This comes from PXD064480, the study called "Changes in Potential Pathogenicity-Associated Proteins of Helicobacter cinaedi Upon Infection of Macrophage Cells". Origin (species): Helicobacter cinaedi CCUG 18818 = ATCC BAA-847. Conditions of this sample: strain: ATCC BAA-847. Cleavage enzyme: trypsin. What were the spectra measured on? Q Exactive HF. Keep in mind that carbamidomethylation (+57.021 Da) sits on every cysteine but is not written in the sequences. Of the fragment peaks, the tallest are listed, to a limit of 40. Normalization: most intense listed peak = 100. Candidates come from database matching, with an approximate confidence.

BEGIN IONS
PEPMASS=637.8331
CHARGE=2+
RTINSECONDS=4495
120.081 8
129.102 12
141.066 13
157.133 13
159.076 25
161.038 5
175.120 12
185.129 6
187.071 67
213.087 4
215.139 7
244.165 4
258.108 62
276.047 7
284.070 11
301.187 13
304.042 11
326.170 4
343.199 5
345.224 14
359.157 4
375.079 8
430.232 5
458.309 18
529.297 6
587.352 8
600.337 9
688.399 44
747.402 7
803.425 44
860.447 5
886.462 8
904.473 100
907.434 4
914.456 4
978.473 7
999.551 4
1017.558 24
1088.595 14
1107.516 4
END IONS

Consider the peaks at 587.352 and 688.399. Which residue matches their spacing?
Subtraction gives 101.047, which matches the residue mass of threonine (T) (101.048).

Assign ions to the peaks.
175.120	y1 +R
345.224	y3 +GL
458.309	y4 +I
587.352	y5 +E
688.399	y6 +T
803.425	y7 +D
904.473	y8 +T
1017.558	y9 +L
1088.595	y10 +A
187.071	b2 +GE
258.108	b3 +A
886.462	y8-H2O
999.551	y9-H2O
159.076	a2
157.133	int(AL-CO)
185.129	int(AL)
215.139	int(LT)

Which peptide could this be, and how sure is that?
{"GEALTDTEIGLR": "99%"}

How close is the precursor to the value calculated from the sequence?
With a calculated m/z of 637.8330, the error comes to +0.2 ppm.

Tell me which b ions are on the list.
b2 and b3.